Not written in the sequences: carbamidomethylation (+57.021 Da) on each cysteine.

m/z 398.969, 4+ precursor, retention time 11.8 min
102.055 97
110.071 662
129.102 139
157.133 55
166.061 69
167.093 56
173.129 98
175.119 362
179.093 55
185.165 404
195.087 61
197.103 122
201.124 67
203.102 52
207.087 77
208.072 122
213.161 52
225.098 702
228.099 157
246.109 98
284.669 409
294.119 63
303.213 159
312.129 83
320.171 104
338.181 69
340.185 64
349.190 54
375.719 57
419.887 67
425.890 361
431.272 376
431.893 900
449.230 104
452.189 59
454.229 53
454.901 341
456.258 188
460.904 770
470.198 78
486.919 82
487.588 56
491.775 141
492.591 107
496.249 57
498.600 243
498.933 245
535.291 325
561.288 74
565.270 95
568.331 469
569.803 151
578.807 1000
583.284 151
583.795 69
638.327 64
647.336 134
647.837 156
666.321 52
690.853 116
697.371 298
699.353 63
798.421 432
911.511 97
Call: VLSHSSALTEHQKR
Match confidence: 99%
Modified residues: none | Calculated monoisotopic mass: 1591.8431 Da | Precursor neutral mass: 1591.847 Da | Order taken from the database: none
Fragment matches:
ion	m/z
Imm-E	102.055
Imm-H	110.071
LS-CO internal	173.129
y1+	175.119
a2+	185.165
SH-CO internal	197.103
LS internal	201.124
SH-H2O internal	207.087
b2+	213.161
SH internal	225.098
SSA-H2O internal	228.099
SSA internal	246.109
y4++	284.669
SHS-H2O internal	294.119
y2+	303.213
SHS internal	312.129
LSH-H2O internal	320.171
LSH internal	338.181
y5-H2O++	340.185
y5++	349.190
y3+	431.272
y11+++	431.893
y7++	456.258
y12+++	460.904
y8++	491.775
y13+++	498.600
y13+++ isotope	498.933
y9++	535.291
y4+	568.331
y10-H2O++	569.803
y10++	578.807
y11-H2O++	638.327
y11++	647.336
y11++ isotope	647.837
y12++	690.853
y5+	697.371
y6+	798.421
y7+	911.511

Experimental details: Sample details: run type: standard; material: synthetic tryptic peptide pool. Instrument: Orbitrap Fusion ETD; fragmentation: HCD. Sample: chemically synthesised peptides.